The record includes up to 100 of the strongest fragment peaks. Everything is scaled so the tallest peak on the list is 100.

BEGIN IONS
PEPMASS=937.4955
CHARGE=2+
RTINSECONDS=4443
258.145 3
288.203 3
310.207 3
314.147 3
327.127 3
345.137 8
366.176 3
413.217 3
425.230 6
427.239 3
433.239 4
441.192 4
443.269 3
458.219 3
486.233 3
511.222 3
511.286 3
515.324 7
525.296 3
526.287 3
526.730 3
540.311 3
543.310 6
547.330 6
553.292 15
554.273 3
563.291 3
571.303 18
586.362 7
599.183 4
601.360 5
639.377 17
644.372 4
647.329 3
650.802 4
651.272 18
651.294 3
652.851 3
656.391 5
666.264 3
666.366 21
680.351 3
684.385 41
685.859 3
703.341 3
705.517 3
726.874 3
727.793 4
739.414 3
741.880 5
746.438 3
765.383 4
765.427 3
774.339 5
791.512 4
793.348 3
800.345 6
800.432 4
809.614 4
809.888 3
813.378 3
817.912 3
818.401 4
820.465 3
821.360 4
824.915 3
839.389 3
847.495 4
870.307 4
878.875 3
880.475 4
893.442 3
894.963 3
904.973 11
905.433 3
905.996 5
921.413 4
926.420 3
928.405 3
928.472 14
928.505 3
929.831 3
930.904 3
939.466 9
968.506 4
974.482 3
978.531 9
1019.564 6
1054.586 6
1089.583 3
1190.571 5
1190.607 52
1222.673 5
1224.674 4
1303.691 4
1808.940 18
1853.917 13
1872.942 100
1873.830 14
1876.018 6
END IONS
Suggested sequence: ILENTLPDASAYAVLQR
Assignment confidence: fairly confident
Lower-ranked matches: none
Formula: C83H136N22O27
Calculated mass: 1872.9945 Da
Backbone bonds with an ion: 6 of 16
From protein: Rho guanine nucleotide exchange factor 37 (ARHGEF37, F1MJ96)
Observed mass: 1872.976 Da
Order taken from the database: I1-T5, P7-D8, A9-S10, A11-Y12, V14-R17
Peaks accounted for:
mz,ion
327.127,internal-ENT-H2O
345.137,internal-ENT
458.219,internal-LENT
515.324,y4
543.310,a5
553.292,b5-H2O
554.273,b5-NH3
571.303,b5
586.362,y5
656.391,a6
684.385,b6
820.465,y7
978.531,y9
1190.607,y11
1303.691,y12

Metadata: Organism: Bos taurus. The sample: strain: Holstein (donor dams); material: pooled embryos; setting: developed in vivo; time: blastocyst. Proteins were cut into peptides with trypsin. MS used: timsTOF Pro.